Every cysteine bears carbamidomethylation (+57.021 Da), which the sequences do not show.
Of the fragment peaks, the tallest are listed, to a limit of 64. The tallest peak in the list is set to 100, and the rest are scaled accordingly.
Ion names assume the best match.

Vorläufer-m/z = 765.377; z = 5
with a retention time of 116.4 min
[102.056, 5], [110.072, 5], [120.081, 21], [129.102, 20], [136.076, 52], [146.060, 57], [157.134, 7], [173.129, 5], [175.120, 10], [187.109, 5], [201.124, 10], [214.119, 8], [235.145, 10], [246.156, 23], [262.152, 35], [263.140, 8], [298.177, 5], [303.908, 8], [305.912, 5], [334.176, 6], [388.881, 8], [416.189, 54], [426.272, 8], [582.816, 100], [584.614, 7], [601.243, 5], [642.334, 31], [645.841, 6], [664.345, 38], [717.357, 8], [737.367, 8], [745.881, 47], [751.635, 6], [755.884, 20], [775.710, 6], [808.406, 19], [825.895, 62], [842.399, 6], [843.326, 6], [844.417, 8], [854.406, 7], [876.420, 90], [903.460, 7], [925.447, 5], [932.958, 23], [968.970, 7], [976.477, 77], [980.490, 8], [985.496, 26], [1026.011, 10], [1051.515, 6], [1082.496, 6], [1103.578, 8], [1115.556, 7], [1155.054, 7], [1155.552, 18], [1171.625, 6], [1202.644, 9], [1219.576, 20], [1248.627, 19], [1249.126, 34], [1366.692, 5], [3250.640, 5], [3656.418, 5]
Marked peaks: 175.120 is y1, 582.816 is y10²⁺, 388.881 is y10³⁺, 664.345 is y11²⁺, 745.881 is y12²⁺, 825.895 is y13²⁺, 876.420 is y14²⁺, 584.614 is y14³⁺, 932.958 is y15²⁺, 976.477 is y16²⁺, 1026.011 is y17²⁺, 1155.054 is y20²⁺, 1219.576 is y21²⁺, 426.272 is b4, 985.496 is b9, 737.367 is y12-NH3²⁺, 173.129 is SI-CO internal, 187.109 is SV internal, 201.124 is SI internal, 214.119 is VN internal, 298.177 is SPI internal, 102.056 is E immonium, 110.072 is H immonium, 120.081 is F immonium, 136.076 is Y immonium, 1155.552 is y20²⁺ M+1
Leading candidate: KSPIFGPEEVN[+0.9840]SVEGNSVSITCYYPPTSVNRHTR (low, 50%) / KSPIFGPEEVNSVEGNSVSITCYYPPTSVNRHTR at M+1 (very low, 25%) / KSPIFGPEEVNSVEGN[+0.9840]SVSITCYYPPTSVNRHTR (very low, 15%)
Neutral mass: 3821.849 Da

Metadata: Taxonomy: Homo sapiens. Sample conditions: material: stimulated saliva; extract: LysC and trypsin digest; method: nano-LC C18 reversed phase, Q Exactive HF, top12 DDA HCD. Dissociation method: HCD.